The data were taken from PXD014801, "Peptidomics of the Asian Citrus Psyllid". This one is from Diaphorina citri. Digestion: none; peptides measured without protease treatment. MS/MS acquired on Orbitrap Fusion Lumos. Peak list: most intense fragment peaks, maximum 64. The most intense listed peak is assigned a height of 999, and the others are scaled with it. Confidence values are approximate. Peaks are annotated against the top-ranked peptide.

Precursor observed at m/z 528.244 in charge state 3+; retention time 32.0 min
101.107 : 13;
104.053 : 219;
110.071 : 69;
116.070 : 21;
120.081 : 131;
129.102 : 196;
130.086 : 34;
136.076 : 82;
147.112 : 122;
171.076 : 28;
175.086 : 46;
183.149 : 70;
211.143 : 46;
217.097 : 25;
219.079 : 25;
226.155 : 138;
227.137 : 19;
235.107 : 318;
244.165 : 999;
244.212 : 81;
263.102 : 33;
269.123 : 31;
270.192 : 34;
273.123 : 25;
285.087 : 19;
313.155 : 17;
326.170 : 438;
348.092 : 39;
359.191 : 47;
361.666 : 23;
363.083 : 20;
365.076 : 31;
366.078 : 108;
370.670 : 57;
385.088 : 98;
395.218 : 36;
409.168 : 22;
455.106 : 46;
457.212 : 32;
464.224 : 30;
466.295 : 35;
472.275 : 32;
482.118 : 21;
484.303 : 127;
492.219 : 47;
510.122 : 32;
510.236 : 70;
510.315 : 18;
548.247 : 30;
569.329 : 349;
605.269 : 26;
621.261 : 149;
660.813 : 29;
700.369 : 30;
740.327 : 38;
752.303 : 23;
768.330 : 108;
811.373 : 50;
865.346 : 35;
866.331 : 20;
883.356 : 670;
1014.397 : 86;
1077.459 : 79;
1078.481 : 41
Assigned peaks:
147.112	y1
244.165	y2
359.191	y3
472.275	y4
569.329	y5
700.369	y6
660.813	y11(2+)
263.102	b2
548.247	b4
605.269	b5
768.330	b6
883.356	b7
1014.397	b8
129.102	y1-H2O
130.086	y1-NH3
226.155	y2-H2O
227.137	y2-NH3
865.346	b7-H2O
866.331	b7-NH3
235.107	a2
183.149	int. PL-CO
211.143	int. PL
326.170	int. PLD
457.212	int. DMPL
492.219	int. RGYD
101.107	imm K
104.053	imm M
120.081	imm F
136.076	imm Y
Matches:
- DFERGYDMPLDPK | 0.99
Calculated monoisotopic mass: 1581.7133 Da; Intensity explained: 73%; Bonds covered: 10 of 12; Source protein: Cardioactive peptide (LOC103520016, A0A1S3DKB5); Measured neutral mass: 1581.710 Da